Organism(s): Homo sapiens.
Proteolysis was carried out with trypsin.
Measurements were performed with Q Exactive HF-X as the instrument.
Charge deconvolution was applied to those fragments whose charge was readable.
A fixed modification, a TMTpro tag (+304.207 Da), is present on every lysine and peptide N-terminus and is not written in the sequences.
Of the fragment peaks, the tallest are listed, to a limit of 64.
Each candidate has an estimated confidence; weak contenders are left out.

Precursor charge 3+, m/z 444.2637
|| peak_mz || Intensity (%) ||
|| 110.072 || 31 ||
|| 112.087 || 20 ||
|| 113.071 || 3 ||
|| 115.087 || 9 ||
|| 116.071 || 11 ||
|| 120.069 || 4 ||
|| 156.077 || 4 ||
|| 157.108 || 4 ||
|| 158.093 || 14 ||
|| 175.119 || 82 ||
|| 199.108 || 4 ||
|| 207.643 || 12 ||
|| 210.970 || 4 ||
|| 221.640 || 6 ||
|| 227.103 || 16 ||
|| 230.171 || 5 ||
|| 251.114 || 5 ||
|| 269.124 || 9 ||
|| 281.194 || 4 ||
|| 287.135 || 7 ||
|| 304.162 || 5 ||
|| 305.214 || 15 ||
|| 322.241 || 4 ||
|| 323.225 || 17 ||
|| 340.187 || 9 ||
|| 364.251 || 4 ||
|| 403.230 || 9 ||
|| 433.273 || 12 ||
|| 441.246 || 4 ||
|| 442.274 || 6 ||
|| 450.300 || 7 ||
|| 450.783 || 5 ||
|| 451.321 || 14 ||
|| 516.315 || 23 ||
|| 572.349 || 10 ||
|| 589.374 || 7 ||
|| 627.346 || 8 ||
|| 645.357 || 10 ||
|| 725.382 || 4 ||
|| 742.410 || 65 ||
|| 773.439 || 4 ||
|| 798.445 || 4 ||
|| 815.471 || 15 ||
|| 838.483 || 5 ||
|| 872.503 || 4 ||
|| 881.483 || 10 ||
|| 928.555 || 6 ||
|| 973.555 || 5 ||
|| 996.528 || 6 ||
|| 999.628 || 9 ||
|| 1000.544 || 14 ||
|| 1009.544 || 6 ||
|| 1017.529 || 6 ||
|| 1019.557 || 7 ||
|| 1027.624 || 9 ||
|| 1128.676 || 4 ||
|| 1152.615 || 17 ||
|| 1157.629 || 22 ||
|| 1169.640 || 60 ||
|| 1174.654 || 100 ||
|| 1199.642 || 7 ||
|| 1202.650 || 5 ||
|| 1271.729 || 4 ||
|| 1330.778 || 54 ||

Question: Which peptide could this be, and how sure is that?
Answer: QRPELVER, 99%

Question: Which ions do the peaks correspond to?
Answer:
immonium R-17 112.087
y1-18 157.108
y1-17 158.093
y1 175.119
y2-17 287.135
y2 304.162
cleaved tag 305.214
internal PEL 340.187
y3 403.230
b1 433.273
y7-17^2+ 441.246
y4 516.315
b2-17 572.349
b2 589.374
y5-18 627.346
y5 645.357
y6-17 725.382
y6 742.410
b4-17 798.445
b4 815.471
y7-17 881.483
b5 928.555
a6 999.628
b6 1027.624
precursor 1330.778

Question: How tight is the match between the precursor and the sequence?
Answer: Computed m/z 444.2636, giving +0.2 ppm error.

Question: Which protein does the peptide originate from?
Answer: sn-1-specific diacylglycerol lipase ABHD11 (ABHD11, Q8NFV4), residues 144 to 151.

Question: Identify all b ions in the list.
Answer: b1, b2, b4, b5 and b6.

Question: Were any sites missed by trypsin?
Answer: None were missed.